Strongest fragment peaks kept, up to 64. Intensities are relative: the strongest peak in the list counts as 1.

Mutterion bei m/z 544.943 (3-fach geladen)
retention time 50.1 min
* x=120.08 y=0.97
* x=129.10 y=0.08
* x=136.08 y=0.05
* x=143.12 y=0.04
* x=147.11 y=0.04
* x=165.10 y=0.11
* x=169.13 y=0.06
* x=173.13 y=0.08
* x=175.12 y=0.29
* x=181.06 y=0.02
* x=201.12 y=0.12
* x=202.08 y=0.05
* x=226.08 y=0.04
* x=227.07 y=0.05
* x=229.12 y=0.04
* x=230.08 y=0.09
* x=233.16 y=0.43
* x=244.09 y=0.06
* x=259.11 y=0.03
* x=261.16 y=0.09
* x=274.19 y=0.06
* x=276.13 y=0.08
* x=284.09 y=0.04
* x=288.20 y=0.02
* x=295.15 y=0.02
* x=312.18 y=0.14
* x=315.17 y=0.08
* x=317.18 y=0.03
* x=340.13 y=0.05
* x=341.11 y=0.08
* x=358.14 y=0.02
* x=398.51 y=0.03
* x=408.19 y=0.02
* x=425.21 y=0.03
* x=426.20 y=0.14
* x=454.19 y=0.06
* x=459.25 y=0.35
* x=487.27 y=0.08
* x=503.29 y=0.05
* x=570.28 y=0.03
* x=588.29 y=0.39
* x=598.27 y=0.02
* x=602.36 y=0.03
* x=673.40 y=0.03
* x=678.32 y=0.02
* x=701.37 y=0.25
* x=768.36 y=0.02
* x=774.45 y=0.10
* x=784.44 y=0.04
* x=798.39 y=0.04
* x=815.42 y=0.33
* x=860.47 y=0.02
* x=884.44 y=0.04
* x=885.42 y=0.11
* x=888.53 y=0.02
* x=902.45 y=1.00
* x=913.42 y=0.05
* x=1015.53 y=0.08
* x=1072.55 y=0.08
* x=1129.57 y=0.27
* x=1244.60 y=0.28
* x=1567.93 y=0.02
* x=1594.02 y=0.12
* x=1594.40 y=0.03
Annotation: y(1) (175.12), y(2) (312.18), y(3) (459.25), y(4) (588.29), y(5) (701.37), y(6) (815.42), y(7) (902.45), y(8) (1015.53), y(9) (1072.55), y(10) (1129.57), y(11) (1244.60), b(2) (261.16), y(2)-NH3 (295.15), y(4)-H2O (570.28), y(6)-NH3 (798.39), y(7)-H2O (884.44), y(7)-NH3 (885.42), y(12)-NH3^2 (678.32), a(2) (233.16), int IS-CO (173.13), int IS (201.12), int SN (202.08), int DGG (230.08), int QD (244.09), int FQ (276.13), int ISN (315.17), int QDGG (358.14), imm F (120.08)
Proposed peptide: IFQDGGISNLEFHR (confidence 99%)
Molecular formula: C73H109N21O22
Theoretical neutral mass: 1631.8056 Da
Explained intensity: 76%
Measured neutral mass: 1631.807 Da
Stretches of unproven order: I1-F2

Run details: The biological material was derived from Schistosoma mansoni. The sample: material: esophageal fragment; time: adult, 45 days after mouse infection. Peptides were produced with trypsin as the protease.